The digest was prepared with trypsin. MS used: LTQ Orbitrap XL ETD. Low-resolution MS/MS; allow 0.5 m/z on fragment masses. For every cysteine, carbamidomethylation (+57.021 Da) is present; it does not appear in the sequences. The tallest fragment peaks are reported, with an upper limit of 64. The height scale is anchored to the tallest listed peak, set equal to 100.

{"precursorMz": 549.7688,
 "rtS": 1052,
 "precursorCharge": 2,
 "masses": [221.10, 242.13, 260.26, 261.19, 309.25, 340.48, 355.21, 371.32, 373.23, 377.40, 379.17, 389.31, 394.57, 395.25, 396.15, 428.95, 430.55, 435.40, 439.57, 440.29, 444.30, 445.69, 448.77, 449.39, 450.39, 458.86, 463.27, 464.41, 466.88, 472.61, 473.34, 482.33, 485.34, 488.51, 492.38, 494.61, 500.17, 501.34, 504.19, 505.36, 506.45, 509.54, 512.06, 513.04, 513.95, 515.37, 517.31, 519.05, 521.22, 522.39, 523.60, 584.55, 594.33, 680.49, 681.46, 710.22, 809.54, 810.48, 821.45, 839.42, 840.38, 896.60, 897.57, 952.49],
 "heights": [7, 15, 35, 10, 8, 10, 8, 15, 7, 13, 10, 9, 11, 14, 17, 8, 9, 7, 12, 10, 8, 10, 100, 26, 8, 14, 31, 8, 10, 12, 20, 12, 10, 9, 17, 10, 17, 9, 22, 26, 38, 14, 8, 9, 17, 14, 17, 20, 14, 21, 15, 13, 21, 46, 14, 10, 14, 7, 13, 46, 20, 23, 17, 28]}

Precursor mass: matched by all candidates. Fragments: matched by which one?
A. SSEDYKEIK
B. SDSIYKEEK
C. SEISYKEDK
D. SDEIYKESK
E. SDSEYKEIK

Best fit: E

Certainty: 0.99
Fragment matches: y2 at 260.26; y3 at 389.31; y4 at 517.31; y5 at 680.49; y6 at 809.54; y7 at 896.60; y7^2 at 448.77; y8^2 at 506.45; b7 at 839.42; b8 at 952.49; y3-18 at 371.32; b7-18 at 821.45; y5 isotope at 681.46; y6 isotope at 810.48; b7 isotope at 840.38